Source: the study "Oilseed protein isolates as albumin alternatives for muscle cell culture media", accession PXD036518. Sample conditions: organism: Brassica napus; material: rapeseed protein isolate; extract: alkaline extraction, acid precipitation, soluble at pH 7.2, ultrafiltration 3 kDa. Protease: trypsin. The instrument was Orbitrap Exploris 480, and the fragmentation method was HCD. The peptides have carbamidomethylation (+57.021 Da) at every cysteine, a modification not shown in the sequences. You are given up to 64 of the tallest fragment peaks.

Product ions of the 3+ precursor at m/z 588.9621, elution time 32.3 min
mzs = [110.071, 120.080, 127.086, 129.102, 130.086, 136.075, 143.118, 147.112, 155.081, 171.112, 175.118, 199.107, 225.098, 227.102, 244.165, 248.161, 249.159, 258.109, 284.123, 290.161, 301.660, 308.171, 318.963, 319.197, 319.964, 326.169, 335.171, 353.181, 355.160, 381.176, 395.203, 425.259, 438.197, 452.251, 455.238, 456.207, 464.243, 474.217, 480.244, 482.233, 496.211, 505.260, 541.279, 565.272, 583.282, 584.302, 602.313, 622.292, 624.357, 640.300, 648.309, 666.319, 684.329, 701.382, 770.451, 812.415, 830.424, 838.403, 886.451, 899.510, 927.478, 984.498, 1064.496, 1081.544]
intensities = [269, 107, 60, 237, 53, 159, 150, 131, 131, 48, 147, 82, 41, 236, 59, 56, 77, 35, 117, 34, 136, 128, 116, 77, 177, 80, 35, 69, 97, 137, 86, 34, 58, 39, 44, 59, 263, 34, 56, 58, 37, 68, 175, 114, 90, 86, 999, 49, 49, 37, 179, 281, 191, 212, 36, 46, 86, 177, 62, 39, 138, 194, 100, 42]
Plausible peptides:
1. AVHSSTTPGPEVPGEATK	99%
Mods: none; Molecular formula: C75H121N21O28; Precursor mass error: -2.6 ppm; Share of listed intensity explained: 80%; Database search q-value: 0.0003
Marked peaks: 147.112 -> y1; 248.161 -> y2; 319.197 -> y3; 505.260 -> y5; 602.313 -> y6; 301.660 -> y6^2; 701.382 -> y7; 830.424 -> y8; 927.478 -> y9; 464.243 -> y9^2; 984.498 -> y10; 1081.544 -> y11; 541.279 -> y11^2; 171.112 -> b2; 308.171 -> b3; 395.203 -> b4; 482.233 -> b5; 583.282 -> b6; 684.329 -> b7; 838.403 -> b9; 1064.496 -> b11; 129.102 -> y1-H2O; 130.086 -> y1-NH3; 584.302 -> y6-H2O; 812.415 -> y8-H2O; 455.238 -> y9-H2O^2; 290.161 -> b3-H2O; 565.272 -> b6-H2O; 666.319 -> b7-H2O; 143.118 -> a2; 127.086 -> int PG-CO; 155.081 -> int PG; 199.107 -> int TP; 225.098 -> int HS; 227.102 -> int PE; 258.109 -> int GEA; 284.123 -> int GPE; 326.169 -> int PEV; 353.181 -> int TPGP; 355.160 -> int PGEA; 381.176 -> int PGPE; 456.207 -> int PGEAT; 480.244 -> int PGPEV; 110.071 -> imm H